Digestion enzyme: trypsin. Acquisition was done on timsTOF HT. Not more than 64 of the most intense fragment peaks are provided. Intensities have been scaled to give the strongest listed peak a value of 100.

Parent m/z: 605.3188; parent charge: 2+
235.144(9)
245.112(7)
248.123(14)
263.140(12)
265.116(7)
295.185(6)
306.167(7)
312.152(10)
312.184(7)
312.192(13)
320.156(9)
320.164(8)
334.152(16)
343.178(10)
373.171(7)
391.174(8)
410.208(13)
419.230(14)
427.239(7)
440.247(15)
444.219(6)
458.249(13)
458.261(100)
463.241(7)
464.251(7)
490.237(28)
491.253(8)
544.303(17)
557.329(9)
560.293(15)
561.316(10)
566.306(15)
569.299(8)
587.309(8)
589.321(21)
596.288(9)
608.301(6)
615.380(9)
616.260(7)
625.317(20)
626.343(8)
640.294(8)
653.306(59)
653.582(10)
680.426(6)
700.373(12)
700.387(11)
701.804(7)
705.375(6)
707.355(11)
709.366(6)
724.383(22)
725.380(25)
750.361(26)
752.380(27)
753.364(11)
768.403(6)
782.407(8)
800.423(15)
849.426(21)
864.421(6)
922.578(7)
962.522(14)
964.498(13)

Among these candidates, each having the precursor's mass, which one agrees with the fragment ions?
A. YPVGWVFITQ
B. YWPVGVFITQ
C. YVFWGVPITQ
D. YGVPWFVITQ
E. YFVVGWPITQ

C.

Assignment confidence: 99%
Ion assignments: 248.12 y2 +TQ | 458.26 y4 +PI | 557.33 y5 +V | 800.42 y7 +WG | 263.14 b2 +YV | 410.21 b3 +F | 596.29 b4 +W | 653.31 b5 +G | 752.38 b6 +V | 849.43 b7 +P | 962.52 b8 +I | 440.25 y4-H2O | 782.41 y7-H2O | 235.14 a2 | 625.32 a5 | 724.38 a6 | 312.19 internal PIT | 343.18 internal WGV | 391.17 internal FWG